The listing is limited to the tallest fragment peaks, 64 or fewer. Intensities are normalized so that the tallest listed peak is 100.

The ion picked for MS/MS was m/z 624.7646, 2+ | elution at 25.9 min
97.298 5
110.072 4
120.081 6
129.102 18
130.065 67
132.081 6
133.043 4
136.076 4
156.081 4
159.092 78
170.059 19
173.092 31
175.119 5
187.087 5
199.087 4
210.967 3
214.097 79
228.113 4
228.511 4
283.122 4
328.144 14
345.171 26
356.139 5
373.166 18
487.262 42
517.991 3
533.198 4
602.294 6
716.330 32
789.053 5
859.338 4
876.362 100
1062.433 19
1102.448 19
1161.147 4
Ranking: {"WWC[Carbamidomethyl]NDGRTPG": "99%"}
Share of listed intensity explained: 56%; Cleavages seen: 6 of 9; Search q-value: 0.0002; Source protein: Lysozyme C (LYZ, P00698); Protein positions: 80-89; Peptide ends: one end was not made by the enzyme
Peak annotations: 133.043 C(cam) immonium | 159.092 W immonium | 173.092 y2 | 345.171 a2 | 373.166 b2 | 487.262 y5 | 533.198 b3 | 602.294 y6 | 716.330 y7 | 859.338 y8-NH3 | 876.362 y8 | 1062.433 y9

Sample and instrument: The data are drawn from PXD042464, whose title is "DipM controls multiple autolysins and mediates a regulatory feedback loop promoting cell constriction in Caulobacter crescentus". Source species: Caulobacter vibrioides. Experimental condition: strain: NA1000 derivative; material: cells; extract: anti-FLAG co-immunoprecipitation after formaldehyde crosslinking. The peptides come from proteins digested with trypsin. The peptide ions were fragmented by HCD; the mass spectrometer was Q Exactive Plus.